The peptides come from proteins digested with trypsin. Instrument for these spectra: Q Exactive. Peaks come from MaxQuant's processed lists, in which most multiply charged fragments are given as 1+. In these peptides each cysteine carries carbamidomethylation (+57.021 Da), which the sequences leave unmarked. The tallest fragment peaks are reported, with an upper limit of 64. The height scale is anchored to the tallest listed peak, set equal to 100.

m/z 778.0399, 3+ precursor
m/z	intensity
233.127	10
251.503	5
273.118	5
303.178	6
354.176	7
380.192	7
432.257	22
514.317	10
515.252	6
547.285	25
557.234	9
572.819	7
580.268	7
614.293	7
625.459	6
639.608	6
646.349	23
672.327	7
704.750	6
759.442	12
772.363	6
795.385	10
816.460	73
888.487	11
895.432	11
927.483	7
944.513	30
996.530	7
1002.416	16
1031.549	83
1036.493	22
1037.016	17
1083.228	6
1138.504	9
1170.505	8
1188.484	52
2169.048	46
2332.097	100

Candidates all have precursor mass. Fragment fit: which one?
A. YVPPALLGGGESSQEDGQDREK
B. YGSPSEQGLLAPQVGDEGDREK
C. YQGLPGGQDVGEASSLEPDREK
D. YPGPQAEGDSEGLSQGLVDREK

It's D: YPGPQAEGDSEGLSQGLVDREK. b and y ions matched to peaks: 3 for A, 3 for B, 3 for C and 15 for D.

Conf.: near certain
Assigned peaks: 2332.10: precursor, 1031.55: y9, 816.46: y7, 1188.48: b12, 2169.05: y21, 944.51: y8, 547.29: y4, 646.35: y5, 1036.49: y20(2+), 432.26: y3, 1002.42: b10, 759.44: y6, 895.43: y17(2+), 233.13: a2, 795.39: y15(2+), 572.82: y10(2+), 354.18: GPQA internal, 672.33: y19(3+), 614.29: b6, 380.19: PGPQ internal, 927.48: y8-NH3, 772.36: precursor-NH3(3+), 273.12: SQG internal